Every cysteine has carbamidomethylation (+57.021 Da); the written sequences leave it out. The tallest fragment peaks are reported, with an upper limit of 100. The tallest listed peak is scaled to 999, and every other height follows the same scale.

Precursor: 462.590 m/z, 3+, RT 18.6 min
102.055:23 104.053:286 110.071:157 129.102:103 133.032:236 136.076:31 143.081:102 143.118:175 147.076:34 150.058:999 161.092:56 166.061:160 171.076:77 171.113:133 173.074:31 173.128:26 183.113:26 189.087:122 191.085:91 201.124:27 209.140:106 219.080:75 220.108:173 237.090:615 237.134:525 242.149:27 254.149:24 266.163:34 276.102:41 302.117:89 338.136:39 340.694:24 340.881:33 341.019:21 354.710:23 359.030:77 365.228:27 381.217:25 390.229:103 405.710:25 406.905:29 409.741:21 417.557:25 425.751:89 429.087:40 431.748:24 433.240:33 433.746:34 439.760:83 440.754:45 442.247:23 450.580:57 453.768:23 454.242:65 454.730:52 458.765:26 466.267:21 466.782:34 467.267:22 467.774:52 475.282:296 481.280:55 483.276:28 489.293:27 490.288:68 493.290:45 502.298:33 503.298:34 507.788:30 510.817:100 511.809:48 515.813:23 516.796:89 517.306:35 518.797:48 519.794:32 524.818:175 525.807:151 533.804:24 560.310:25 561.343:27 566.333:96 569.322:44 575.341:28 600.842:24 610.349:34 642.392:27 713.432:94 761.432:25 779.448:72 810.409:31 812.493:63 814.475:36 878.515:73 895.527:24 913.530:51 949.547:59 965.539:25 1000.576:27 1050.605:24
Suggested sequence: VHKQSKAVAVTSM (confidence 0.99)
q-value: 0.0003 | Organism: Homo sapiens | Residues whose order the peaks leave open: V1-H2, S5-K6
Assignments: y1 = 150.058, y2 = 237.090, b2 = 237.134, b9^2+ = 475.282, immonium M = 104.053, internal-AV-CO = 143.118, b10^2+ = 524.818, immonium H = 110.071, internal-AV = 171.113, internal-TS = 189.087, a2 = 209.140, b7^2+ = 390.229, b11-H2O^2+ = 566.333, b8^2+ = 439.760, internal-TS-H2O = 171.076, y2-H2O = 219.080, b8 = 878.515, b7 = 779.448, b9 = 949.547, internal-TS-CO = 161.092, b4 = 493.290, y3 = 338.136, b12-NH3^2+ = 610.349, internal-HK = 266.163, b11^2+ = 575.341, b3 = 365.228, internal-AVA = 242.149, internal-VT = 201.124, internal-VT-CO = 173.128, internal-VT-H2O = 183.113, b7-H2O = 761.432, b6^2+ = 354.710, b10-H2O^2+ = 515.813

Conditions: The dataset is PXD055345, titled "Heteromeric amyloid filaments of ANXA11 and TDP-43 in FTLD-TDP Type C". The analysed material came from Homo sapiens. Conditions of this sample: material: prefrontal cortex, sarkosyl-insoluble filament extract; clinical group: FTLD-TDP type C; extract: sarkosyl-insoluble, chymotrypsin digest; fraction: 3. Proteins were digested with chymotrypsin. Spectra were recorded on Q Exactive Plus using HCD fragmentation.